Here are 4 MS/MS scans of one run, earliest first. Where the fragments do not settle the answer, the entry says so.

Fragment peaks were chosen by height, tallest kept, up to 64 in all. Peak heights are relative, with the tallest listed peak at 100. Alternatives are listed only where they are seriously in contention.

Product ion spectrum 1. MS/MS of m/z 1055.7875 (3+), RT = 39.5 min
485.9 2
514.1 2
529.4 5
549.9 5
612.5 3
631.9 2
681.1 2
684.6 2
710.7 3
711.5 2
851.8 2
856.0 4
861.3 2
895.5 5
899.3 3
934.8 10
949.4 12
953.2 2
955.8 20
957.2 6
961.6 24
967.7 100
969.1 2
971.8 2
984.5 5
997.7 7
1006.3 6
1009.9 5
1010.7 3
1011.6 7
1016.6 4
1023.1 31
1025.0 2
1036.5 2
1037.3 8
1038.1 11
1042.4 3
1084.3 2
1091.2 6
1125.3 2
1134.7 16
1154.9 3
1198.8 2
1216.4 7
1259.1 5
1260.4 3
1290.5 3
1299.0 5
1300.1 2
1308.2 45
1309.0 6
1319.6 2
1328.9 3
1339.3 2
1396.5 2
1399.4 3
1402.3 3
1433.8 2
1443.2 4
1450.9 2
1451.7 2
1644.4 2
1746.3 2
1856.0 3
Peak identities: y5 (529.4) | y16++ (955.8) | y19++ +PSS (1091.2) | y20++ +S (1134.7) | y23++ +PSY (1308.2) | y26+++ +PTS (967.7) | b9 (984.5) | y23-H3PO4++ (1259.1) | y26-H2O+++ (961.6) | y26-H3PO4+++ or y25+++ (934.8) | parent-H3PO4+++ (1023.1)
Peptide matches:
  YTPTSPSYSPSSPEYTPAS[Phospho]PKYS[Phospho]PTSPK selected as M+1 (30%)
  YTPTSPSYSPSSPEYT[Phospho]PASPKYS[Phospho]PTSPK selected as M+1 (25%)
  YTPTSPSYSPSSPEYTPAS[Phospho]PKYSPTS[Phospho]PK selected as M+1 (5%)
  YTPTSPSYSPSS[Phospho]PEYTPASPKYS[Phospho]PTSPK selected as M+1 (5%)
  none of these (35%)
The peaks do not settle the modification site.
Neutral mass: 3164.341 Da (M+1 peak)

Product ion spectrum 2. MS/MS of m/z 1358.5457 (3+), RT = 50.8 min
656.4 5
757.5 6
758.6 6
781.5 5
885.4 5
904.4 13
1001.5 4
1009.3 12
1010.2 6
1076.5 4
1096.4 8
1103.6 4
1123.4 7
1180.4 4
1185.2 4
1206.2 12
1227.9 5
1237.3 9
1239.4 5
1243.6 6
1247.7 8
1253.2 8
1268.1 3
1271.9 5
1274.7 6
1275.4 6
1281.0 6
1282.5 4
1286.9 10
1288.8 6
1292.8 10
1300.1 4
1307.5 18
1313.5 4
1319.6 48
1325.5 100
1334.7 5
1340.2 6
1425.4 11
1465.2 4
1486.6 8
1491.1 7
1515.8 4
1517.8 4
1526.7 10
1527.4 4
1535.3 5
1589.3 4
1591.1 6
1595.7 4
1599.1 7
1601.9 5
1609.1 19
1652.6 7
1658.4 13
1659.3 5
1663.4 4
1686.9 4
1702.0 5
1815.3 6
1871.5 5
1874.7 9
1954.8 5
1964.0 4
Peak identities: y6 (656.4) | y7 +T (757.5) | y8 +M[Oxidation] (904.4) | y29++ (1702.0) | b11 (1313.5) | b19++ (1096.4) | b21++ +S[Phospho]D (1237.3) | b28++ (1658.4) | b31++ +TPD (1815.3) | b34++ +ILA (1964.0) | y18-H3PO4++ (1009.3) | y29-H3PO4++ (1652.6) | b22-H3PO4++ (1271.9) | b26-H3PO4++ (1486.6) | b26-H2O++ (1526.7) | parent-H3PO4+++ (1325.5)
Peptide matches:
  IDEPN[Deamidated]TPYHNMIGDDEDAYS[Phospho]DS[Phospho]EGNEVM[Oxidation]TPDILAK selected as M+1 (30%)
  IDEPNTPYHNMIGDDEDAYS[Phospho]DS[Phospho]EGNEVM[Oxidation]TPDILAK selected as M+2 (20%)
  IDEPNTPYHN[Deamidated]MIGDDEDAYS[Phospho]DS[Phospho]EGNEVM[Oxidation]TPDILAK selected as M+1 (10%)
  IDEPNTPYHNMIGDDEDAY[Phospho]S[Phospho]DSEGNEVM[Oxidation]TPDILAK selected as M+2 (10%)
  none of these (30%)
Neutral mass: 4072.615 Da (M+1 peak)

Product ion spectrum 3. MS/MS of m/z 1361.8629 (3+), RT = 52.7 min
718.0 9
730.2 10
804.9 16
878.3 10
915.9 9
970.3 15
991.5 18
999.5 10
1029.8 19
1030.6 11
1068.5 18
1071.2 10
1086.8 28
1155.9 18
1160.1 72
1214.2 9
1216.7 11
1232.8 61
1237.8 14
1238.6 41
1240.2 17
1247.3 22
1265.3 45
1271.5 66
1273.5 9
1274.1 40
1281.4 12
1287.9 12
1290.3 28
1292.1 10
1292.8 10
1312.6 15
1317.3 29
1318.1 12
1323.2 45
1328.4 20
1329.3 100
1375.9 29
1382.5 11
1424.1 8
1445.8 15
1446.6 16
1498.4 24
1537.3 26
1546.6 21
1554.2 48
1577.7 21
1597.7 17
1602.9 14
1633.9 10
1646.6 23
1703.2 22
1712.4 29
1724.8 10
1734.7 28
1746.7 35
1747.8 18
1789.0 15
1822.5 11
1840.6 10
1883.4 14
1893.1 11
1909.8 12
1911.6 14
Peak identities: y8 (991.5) | y10 +MD (1237.8) | y13 +PQD (1577.7) | y17++ (1029.8) | y18++ +L (1086.8) | y19++ +F (1160.1) | y20++ +L (1216.7) | y21++ +N (1273.5) | y24++ +DDD (1446.6) | y30++ (1822.5) | y32+++ +PA (1271.5) | b17 (1911.6) | b27++ (1546.6) | b16-H2O (1746.7) | b24-H3PO4++ (1317.3) | y7 or b9-H3PO4 (878.3) | y32-H3PO4+++ or y31+++ (1238.6) | y26++ or b28-H3PO4++ (1554.2) | parent-H3PO4+++ (1329.3) | b16-H2O isotope (1747.8)
Peptide matches:
  AAEPAS[Phospho]S[Phospho]SDTDDDDNLFLTQHDPQDMDLC[Carbamidomethyl]SQLENK selected as M+1 (30%)
  AAEPAS[Phospho]SS[Phospho]DTDDDDNLFLTQHDPQDMDLC[Carbamidomethyl]SQLENK selected as M+1 (15%)
  AAEPASS[Phospho]S[Phospho]DTDDDDNLFLTQHDPQDMDLC[Carbamidomethyl]SQLENK selected as M+1 (15%)
  AAEPAS[Phospho]S[Phospho]SDTDDDDN[Deamidated]LFLTQHDPQDMDLC[Carbamidomethyl]SQLENK (10%)
  none of these (30%)
Neutral mass: 4082.567 Da (M+1 peak)

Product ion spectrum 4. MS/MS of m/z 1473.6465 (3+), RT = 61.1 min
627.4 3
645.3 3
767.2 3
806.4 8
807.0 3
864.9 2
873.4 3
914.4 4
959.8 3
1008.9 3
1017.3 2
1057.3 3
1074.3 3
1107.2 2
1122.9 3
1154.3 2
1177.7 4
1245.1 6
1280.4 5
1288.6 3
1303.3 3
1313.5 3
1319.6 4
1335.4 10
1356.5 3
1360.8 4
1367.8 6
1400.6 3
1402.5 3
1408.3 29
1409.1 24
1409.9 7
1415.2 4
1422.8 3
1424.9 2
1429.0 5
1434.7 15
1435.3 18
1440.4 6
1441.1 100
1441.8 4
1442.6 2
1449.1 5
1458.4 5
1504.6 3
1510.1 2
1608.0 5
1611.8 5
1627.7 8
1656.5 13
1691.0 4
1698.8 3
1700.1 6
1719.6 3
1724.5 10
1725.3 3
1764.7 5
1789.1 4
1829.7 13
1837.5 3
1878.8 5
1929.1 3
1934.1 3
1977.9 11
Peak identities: y8 (914.4) | y14 (1611.8) | y14++ (806.4) | y26++ (1458.4) | y29++ +PLE (1627.7) | y30++ +G (1656.5) | y33++ +LFS (1829.7) | b8 (873.4) | y32-H3PO4++ (1724.5) | y37-H3PO4+++ (1335.4) | b6-H2O (645.3) | parent-H3PO4+++ (1441.1)
Peptide matches:
  TSEFPTPLFSGPLEPVAC[Carbamidomethyl]GSVIS[Phospho]EGS[Phospho]PLTEQEESSPSHDR selected as M+1 (50%)
  TSEFPTPLFSGPLEPVAC[Carbamidomethyl]GSVISEGS[Phospho]PLTEQEESS[Phospho]PSHDR selected as M+1 (5%)
  TSEFPTPLFSGPLEPVAC[Carbamidomethyl]GS[Phospho]VISEGS[Phospho]PLTEQEESSPSHDR selected as M+1 (5%)
  none of these (40%)
The peaks do not settle the modification site.
Neutral mass: 4417.918 Da (M+1 peak)

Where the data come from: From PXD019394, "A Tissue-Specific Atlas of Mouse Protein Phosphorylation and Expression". organism=Mus musculus. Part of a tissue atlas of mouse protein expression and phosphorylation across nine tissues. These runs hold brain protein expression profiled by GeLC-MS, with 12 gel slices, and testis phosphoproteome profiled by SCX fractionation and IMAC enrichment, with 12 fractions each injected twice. Recorded for this sample: run type: fraction series; material: testis; extract: phosphopeptides, SCX-IMAC enrichment; fraction: 4. Proteins were proteolysed with trypsin. Run on LTQ Orbitrap, fragmented with CID. Fragment masses are of low resolution, good to about 0.5 m/z.